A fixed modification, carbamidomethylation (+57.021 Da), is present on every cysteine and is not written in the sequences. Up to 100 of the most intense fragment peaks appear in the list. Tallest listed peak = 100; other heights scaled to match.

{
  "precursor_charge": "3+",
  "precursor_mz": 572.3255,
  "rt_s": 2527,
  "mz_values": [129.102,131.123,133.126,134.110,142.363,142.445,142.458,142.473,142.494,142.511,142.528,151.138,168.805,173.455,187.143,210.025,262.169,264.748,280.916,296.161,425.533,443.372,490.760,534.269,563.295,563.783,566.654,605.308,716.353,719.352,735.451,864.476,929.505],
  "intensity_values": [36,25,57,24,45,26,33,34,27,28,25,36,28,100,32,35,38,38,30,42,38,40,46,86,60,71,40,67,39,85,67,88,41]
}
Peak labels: y1-H2O (133.126) | y1-NH3 (134.110) | y1 (151.138) | y2-H2O (262.169) | b8(2+) (490.760) | b4 (534.269) | p-NH3(3+) (566.654) | b5 (605.308) | b6 (719.352) | y6 (735.451)
Sequences that fit: {"R(+6)QQDANK(+4)ETQLLEK(+4)": 0.90}
Calculated monoisotopic mass: 1713.9557 Da
Intensity explained: 36%
Backbone bonds with an ion: 5 of 13
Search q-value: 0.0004
Protein match: MAP7 domain-containing protein 3 (MAP7D3, Q8IWC1)
Stretches of unproven order: R1-D4, K7-E8, T9-E13

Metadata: organism=Homo sapiens. Sample details: strain: HEK293T; material: cells; extract: FLAG pull-down of PP7-tagged RNA. Protease used: trypsin. Spectra were recorded on Orbitrap Fusion using HCD fragmentation.